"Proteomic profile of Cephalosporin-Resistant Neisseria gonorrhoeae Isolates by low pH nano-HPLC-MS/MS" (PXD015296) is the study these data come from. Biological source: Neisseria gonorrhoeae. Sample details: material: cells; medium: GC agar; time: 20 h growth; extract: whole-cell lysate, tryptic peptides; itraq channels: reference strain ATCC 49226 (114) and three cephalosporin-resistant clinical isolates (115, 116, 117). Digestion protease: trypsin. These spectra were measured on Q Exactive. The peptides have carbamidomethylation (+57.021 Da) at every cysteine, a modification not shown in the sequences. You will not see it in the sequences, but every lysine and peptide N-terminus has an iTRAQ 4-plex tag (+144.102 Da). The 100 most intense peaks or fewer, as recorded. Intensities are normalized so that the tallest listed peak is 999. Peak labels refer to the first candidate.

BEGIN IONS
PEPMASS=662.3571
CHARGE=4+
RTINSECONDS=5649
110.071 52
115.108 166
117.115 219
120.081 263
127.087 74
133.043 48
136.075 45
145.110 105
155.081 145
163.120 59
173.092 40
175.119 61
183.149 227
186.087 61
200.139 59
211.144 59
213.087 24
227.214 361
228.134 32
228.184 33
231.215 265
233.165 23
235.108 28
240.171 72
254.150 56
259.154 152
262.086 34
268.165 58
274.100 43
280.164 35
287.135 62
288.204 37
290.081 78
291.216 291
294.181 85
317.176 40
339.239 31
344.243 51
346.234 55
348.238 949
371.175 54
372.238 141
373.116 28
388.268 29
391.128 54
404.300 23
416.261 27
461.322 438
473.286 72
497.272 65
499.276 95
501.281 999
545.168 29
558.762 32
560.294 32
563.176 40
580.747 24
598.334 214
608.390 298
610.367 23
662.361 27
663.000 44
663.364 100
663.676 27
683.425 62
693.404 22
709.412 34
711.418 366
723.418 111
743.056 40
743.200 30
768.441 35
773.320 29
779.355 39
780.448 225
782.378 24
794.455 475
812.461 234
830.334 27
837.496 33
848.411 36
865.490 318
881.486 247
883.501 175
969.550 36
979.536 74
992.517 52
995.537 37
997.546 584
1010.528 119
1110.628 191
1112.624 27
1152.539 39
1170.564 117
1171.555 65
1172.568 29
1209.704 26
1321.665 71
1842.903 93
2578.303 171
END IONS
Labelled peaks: 291.216 y1, 348.238 y2, 461.322 y3, 608.390 y4, 723.418 y5, 881.486 y7, 1010.528 y8, 1170.564 y9, 259.154 b1, 372.238 b2, 501.281 b3, 598.334 b4, 711.418 b5, 812.461 b6, 883.501 b7, 997.546 b8, 1110.628 b9, 1209.704 b10, 992.517 y8-H2O, 693.404 b5-H2O, 794.455 b6-H2O, 865.490 b7-H2O, 979.536 b8-H2O, 344.243 a2, 473.286 a3, 683.425 a5, 969.550 a8, 662.361 parent⁴⁺, 127.087 internal GP-CO, 155.081 internal GP, 173.092 internal TA, 183.149 internal PL-CO, 186.087 internal AN, 200.139 internal NI-CO, 211.144 internal PL, 228.134 internal NI, 254.150 internal VGP, 262.086 internal CE-CO, 268.165 internal GPI, 287.135 internal TAN, 290.081 internal CE, 371.175 internal PIC, 373.116 internal CET-H2O, 391.128 internal CET, 497.272 internal PLTAN, 120.081 Imm-F, 133.043 Imm-C(cam), 145.110 cleaved tag, 115.108 reporter, 117.115 reporter
Call: NIEPLTANIVGPICETGDFLGK, probability 99%
Monoisotopic mass: 2645.3978 Da | Error: +0.6 ppm | Backbone bonds with an ion: 18 of 21 | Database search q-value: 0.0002 | Residues whose order the peaks leave open: G11-I13, T16-G17